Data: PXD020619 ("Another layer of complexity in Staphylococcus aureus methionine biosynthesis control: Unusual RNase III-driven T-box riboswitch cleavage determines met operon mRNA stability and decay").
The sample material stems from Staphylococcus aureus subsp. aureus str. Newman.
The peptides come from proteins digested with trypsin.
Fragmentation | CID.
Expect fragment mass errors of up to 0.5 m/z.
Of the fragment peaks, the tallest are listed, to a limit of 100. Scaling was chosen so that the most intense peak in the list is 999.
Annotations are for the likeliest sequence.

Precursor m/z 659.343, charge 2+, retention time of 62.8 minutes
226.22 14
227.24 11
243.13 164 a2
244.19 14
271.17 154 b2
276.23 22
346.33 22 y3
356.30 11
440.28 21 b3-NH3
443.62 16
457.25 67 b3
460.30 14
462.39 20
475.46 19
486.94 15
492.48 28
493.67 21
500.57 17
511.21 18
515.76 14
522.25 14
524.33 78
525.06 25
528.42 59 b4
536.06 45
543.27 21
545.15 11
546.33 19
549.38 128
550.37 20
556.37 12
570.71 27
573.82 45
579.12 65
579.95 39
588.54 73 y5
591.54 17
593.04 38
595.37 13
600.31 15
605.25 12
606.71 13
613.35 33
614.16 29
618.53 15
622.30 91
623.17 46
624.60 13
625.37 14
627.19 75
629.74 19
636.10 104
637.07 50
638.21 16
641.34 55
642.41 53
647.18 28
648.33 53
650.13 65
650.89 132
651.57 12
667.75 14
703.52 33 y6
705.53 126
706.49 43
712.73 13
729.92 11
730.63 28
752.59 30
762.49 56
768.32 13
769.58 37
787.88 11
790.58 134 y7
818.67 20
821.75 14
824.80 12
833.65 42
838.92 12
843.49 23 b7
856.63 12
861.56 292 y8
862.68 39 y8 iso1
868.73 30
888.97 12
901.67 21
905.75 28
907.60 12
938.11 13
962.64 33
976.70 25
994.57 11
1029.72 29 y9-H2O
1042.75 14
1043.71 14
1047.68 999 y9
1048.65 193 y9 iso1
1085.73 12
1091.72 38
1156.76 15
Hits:
1. (+57.02)-NVWASDIEAKK, very likely, 85%
Formula: C58H92N16O19; Cleavages seen: 7 of 10; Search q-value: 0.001; Protein match: 5-methyltetrahydropteroyltriglutamate--homocysteine methyltransferase (metE, A6QE38)